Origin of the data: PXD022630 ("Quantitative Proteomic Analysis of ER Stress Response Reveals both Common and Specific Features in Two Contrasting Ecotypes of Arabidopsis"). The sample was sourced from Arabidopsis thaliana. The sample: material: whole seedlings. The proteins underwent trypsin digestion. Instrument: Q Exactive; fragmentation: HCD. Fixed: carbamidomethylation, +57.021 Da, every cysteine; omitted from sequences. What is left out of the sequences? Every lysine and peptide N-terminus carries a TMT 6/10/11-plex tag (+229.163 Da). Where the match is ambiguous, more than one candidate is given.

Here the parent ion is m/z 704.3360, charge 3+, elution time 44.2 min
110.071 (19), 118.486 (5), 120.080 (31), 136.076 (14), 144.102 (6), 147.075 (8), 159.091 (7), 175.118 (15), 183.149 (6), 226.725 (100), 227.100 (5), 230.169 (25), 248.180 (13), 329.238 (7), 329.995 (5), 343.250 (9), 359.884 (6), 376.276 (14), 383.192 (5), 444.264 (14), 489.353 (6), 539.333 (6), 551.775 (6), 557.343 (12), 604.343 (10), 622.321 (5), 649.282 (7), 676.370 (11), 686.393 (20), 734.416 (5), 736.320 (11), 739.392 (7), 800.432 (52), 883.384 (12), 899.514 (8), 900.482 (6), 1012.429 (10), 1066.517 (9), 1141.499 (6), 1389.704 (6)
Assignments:
175.12,y1+ +R
649.28,y4+ +CWQ
736.32,y5+ +S
883.38,y6+ +F
1012.43,y7+ +E
329.24,b1+ +V
444.26,b2+ +D
557.34,b3+ +I
686.39,b4+ +E
800.43,b5+ +N
899.51,b6+ +V
539.33,b3-H2O+
120.08,imm(F)
159.09,imm(W)
230.17,intact tag
Sequence: VDIENVAEEFSCWQR
Certainty: 99%
Modifications: only the fixed ones
Chemical formula: C89[13C]4H140N23[15N]O30S
Precursor error: -6.2 ppm
Cleavages seen: 11 of 14